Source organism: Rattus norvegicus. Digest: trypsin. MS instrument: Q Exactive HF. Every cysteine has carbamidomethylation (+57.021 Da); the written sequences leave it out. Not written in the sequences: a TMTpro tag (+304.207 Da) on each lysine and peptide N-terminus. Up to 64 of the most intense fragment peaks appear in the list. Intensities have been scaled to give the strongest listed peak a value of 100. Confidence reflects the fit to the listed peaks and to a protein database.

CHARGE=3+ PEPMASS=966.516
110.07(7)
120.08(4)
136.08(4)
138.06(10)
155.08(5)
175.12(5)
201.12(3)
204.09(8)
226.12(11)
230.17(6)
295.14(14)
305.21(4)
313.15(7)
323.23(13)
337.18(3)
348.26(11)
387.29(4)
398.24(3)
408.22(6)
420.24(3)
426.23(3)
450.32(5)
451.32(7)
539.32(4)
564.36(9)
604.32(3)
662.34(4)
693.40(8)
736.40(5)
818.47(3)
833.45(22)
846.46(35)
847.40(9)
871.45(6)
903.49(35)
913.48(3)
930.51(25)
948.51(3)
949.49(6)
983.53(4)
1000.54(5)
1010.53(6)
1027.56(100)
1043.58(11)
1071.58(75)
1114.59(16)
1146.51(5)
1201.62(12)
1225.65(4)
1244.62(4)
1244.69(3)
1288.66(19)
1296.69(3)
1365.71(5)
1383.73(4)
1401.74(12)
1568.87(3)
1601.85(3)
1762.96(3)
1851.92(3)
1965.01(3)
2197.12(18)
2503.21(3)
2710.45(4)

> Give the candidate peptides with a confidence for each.
  DQGGALGPAPGASILSSSPPPPSTLYR	0.99

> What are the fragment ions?
136.08 = imm(Y); 155.08 = int. GP; 175.12 = y1; 201.12 = int. SI; 226.12 = int. GPA; 305.21 = intact tag; 313.15 = int. PGAS; 408.22 = y7-H2O^2; 420.24 = b1; 426.23 = int. PGASI; 539.32 = int. PGASIL; 662.34 = b4; 736.40 = y6; 818.47 = a6; 833.45 = y7; 846.46 = b6; 903.49 = b7; 913.48 = y8-NH3; 930.51 = y8; 1000.54 = b8; 1010.53 = y9-NH3; 1027.56 = y9; 1043.58 = a9; 1071.58 = b9; 1114.59 = y10; 1201.62 = y11; 1225.65 = b11; 1288.66 = y12; 1296.69 = b12; 1365.71 = b13-H2O; 1383.73 = b13; 1401.74 = y13; 1601.85 = y15

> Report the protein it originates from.
Neuronal tyrosine-phosphorylated phosphoinositide-3-kinase adaptor 2 (Nyap2, A0A8I5ZK71), residues 425 to 451.